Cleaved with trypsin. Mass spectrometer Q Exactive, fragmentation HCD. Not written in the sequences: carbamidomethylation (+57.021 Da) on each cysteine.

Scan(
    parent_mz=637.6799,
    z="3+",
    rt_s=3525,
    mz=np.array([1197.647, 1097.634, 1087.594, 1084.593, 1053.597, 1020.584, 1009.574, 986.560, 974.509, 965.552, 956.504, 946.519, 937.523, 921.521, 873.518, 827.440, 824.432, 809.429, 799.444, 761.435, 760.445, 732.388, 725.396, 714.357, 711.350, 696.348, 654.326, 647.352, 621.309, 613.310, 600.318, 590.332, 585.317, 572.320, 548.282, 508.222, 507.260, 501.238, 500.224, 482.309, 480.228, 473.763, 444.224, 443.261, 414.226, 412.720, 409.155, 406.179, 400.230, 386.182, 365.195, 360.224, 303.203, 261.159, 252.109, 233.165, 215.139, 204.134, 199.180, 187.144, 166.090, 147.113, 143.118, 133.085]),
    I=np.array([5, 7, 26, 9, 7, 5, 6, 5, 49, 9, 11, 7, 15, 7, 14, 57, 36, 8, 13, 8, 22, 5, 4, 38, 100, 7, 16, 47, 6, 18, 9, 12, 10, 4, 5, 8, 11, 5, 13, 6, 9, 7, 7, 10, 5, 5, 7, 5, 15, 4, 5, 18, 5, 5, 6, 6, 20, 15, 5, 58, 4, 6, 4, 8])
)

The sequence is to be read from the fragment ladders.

The neutral mass calculated from the precursor m/z 637.6799 and charge 3+ is 1910.018 Da.

Stepping through the y ions from the C-terminus, beginning from water plus a proton (19.018):
y1 147.113: +128.095 = K
y2 204.134: +57.021 = G
y3 303.203: +99.069 = V
y4 360.224: +57.021 = G
y5 507.260: +147.036 = M(+15.99)
y6 654.326: +147.066 = F
y7 711.350: +57.024 = G
y8 824.432: +113.082 = L/I
y9 937.523: +113.091 = L/I
y10 1084.593: +147.070 = F
From the last y ion to the intact peptide (MH+): 826.43 = unidentified residues

b series | from N-terminus | start H+ (1.007):
b2 215.139: +214.132 = a gap (could be L/I + T, in either order)
b 600.318: +385.179 = unidentified residues
b 714.357: +114.039 = N
b 827.440: +113.083 = L/I
b 974.509: +147.069 = F
b 1087.594: +113.085 = L/I

What the steps support is [214.132][385.179]NLFLLGFM(+15.99)GVGK; they leave the rest open. L is written for L/I.

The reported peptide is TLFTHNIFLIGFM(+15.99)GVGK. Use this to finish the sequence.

214.132 = TL (calculated 214.132)
385.179 = FTH (calculated 385.175)
The whole peptide comes to 1910.012 Da, against 1910.018 measured.

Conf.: 99%
Peak identities:
mz,ion
147.11,y1
204.13,y2
303.20,y3
360.22,y4
507.26,y5
654.33,y6
711.35,y7
824.43,y8
412.72,y8++
937.52,y9
1084.59,y10
215.14,b2
600.32,b5
714.36,b6
827.44,b7
414.23,b7++
974.51,b8
1087.59,b9
443.26,y5-CH4SO
590.33,y6-CH4SO
647.35,y7-CH4SO
873.52,y9-CH4SO
1020.58,y10-CH4SO
696.35,b6-H2O
809.43,b7-H2O
956.50,b8-H2O
187.14,a2
572.32,a5
799.44,a7
946.52,a8
233.17,int LF-CO
252.11,int HN
261.16,int LF
365.20,int HNI
386.18,int FTH
409.16,int GFM(+15.99)G
500.22,int FTHN